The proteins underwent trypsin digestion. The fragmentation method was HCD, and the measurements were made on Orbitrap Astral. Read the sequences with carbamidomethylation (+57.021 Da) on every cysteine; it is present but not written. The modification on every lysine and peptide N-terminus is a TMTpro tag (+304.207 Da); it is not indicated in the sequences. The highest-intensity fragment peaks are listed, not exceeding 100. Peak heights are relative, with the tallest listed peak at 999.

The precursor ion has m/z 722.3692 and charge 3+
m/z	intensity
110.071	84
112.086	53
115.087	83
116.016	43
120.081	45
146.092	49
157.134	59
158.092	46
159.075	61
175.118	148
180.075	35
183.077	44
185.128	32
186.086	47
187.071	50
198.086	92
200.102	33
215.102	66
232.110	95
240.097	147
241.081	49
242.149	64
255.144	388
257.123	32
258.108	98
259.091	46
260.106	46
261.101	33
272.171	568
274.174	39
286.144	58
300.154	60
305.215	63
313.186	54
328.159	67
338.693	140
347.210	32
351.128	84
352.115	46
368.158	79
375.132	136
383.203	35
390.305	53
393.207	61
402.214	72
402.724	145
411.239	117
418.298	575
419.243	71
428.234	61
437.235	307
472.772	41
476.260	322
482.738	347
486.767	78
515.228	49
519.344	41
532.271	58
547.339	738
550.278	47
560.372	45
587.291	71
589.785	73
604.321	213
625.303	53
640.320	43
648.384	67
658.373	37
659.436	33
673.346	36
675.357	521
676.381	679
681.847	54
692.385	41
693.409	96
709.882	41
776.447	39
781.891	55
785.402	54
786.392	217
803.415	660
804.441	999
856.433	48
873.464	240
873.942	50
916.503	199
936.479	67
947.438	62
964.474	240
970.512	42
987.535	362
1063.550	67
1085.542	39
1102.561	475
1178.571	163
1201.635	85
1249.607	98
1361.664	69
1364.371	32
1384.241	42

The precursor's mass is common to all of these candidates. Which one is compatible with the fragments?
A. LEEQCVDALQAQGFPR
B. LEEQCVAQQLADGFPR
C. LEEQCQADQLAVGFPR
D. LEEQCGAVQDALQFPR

LEEQCVDALQAQGFPR, listed as A. Matching the b and y ions to the spectrum gives 21 for A, 13 for B, 11 for C and 10 for D.

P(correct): 0.99
Peak assignments: immonium R-17 112.086, immonium F 120.081, internal AL-28 157.134, y1-17 158.092, internal DA-28 159.075, y1 175.118, internal AL 185.128, internal QG 186.086, internal DA 187.071, internal QA 200.102, internal VD 215.102, internal CV-28 232.110, internal EQ-18 240.097, internal EE-18 241.081, internal LQ 242.149, y2-17 255.144, internal AQG 257.123, internal EQ 258.108, internal EE 259.091, internal CV 260.106, y2 272.171, internal DAL 300.154, tag ion 305.215, internal ALQ 313.186, internal QAQ 328.159, internal CVD 375.132, a1 390.305, y7^2 402.214, b1 418.298, y3 419.243, y4 476.260, a2 519.344, b2 547.339, y5-17 587.291, y5 604.321, a3 648.384, b3-18 658.373, y6 675.357, b3 676.381, a4 776.447, y7-17 786.392, y7 803.415, b4 804.441, y8 916.503, a5 936.479, b5-17 947.438, b5 964.474, y9-17 970.512, y9 987.535, b6 1063.550, y10-17 1085.542, y10 1102.561, b7 1178.571, y11 1201.635, b8 1249.607, y12 1361.664